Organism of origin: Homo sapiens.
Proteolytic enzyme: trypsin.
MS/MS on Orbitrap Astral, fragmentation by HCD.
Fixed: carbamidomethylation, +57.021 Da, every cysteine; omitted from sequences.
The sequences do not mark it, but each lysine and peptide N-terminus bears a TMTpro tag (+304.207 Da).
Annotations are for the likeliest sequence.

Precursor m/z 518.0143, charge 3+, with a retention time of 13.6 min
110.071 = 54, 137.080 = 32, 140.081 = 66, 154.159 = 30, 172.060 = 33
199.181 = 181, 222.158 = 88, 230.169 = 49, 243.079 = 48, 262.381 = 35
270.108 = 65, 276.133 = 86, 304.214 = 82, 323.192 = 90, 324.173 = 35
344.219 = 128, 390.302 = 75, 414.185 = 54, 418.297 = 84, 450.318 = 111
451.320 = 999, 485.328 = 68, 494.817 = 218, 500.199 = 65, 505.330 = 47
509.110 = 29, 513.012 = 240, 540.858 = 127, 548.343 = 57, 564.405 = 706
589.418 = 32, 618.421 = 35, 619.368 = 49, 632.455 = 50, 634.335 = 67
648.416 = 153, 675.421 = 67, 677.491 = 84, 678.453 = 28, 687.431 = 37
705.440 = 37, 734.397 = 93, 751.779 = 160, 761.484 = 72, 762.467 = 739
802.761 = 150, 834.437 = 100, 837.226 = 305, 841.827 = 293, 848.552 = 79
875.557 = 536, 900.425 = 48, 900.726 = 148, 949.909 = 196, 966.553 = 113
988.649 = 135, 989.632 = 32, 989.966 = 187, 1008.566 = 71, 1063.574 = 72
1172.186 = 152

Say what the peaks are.
451.320 y1, 564.405 y2, 677.491 y3, 505.330 b2, 618.421 b3, 705.440 b4, 762.467 b5, 875.557 b6, 988.649 b7, 687.431 b4-H2O

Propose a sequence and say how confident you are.
1. SLLSGLLIK [98%]

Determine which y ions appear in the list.
y1, y2 and y3.

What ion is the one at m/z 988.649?
m/z 988.649, ion b7, the first 7 residues (SLLSGLL), charge 1+.

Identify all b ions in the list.
b2, b3, b4, b5, b6 and b7.